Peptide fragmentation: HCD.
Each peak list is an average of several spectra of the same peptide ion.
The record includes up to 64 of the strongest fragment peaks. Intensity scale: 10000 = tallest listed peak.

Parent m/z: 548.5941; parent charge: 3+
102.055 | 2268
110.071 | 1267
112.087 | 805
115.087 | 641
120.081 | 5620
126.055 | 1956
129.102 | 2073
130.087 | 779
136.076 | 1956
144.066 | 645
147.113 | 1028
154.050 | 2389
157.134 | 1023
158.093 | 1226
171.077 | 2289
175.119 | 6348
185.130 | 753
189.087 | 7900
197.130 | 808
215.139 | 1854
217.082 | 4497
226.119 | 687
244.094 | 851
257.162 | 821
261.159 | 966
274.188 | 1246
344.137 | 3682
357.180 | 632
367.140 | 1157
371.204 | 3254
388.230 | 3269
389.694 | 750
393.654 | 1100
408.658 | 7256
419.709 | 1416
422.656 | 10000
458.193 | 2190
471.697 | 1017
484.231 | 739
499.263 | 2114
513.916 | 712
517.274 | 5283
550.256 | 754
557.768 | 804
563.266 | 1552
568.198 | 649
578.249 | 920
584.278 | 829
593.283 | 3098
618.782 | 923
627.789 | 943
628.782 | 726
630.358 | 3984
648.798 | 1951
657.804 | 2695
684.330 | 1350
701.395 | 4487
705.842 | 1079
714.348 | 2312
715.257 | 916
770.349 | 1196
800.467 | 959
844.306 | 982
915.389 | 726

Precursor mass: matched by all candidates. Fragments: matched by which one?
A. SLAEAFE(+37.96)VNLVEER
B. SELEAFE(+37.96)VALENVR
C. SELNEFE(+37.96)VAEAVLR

Candidate B: SELEAFE(+37.96)VALENVR.

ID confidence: near certain, 99%
Interpreted peaks:
* 102.055 = imm(E)
* 112.087 = imm(R-NH3)
* 120.081 = imm(F)
* 157.134 = int(AL-CO)
* 158.093 = y1-NH3+
* 175.119 = y1+
* 185.130 = int(AL)
* 189.087 = a2+
* 217.082 = b2+
* 244.094 = int(EN)
* 257.162 = y2-NH3+
* 274.188 = y2+
* 357.180 = int(LEN)
* 371.204 = y3-NH3+
* 388.230 = y3+
* 484.231 = y8++
* 499.263 = y4-H2O+
* 517.274 = y4+
* 557.768 = y9++
* 584.278 = y10-H2O++
* 593.283 = y10++
* 630.358 = y5+
* 648.798 = y11-H2O++
* 657.804 = y11++
* 701.395 = y6+
* 705.842 = y12-NH3++
* 714.348 = y12++
* 770.349 = y13-NH3++
* 800.467 = y7+
* 844.306 = b7+